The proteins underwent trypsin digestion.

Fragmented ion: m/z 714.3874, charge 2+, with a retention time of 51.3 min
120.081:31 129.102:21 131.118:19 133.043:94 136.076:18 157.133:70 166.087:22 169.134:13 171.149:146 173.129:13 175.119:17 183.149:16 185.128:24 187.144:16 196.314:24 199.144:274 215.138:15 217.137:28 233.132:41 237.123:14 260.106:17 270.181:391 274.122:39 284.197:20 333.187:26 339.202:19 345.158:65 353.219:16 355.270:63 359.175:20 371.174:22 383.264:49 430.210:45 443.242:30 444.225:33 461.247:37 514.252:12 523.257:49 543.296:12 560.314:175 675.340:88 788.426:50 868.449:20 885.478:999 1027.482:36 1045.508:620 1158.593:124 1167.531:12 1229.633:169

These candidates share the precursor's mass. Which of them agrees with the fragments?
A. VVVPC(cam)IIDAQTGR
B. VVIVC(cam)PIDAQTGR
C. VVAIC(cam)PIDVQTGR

C fits best.

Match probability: 99%
Explained peaks:
- 175.119: y1
- 333.187: y3
- 461.247: y4
- 560.314: y5
- 675.340: y6
- 788.426: y7
- 885.478: y8
- 443.242: y8^2+
- 1045.508: y9
- 523.257: y9^2+
- 1158.593: y10
- 1229.633: y11
- 199.144: b2
- 270.181: b3
- 383.264: b4
- 543.296: b5
- 514.252: y9-H2O^2+
- 171.149: a2
- 355.270: a4
- 157.133: AI-CO internal
- 185.128: AI internal
- 274.122: IC(cam) internal
- 284.197: VAI internal
- 345.158: AIC(cam) internal
- 371.174: IC(cam)P internal
- 444.225: VAIC(cam) internal
- 133.043: immonium C(cam)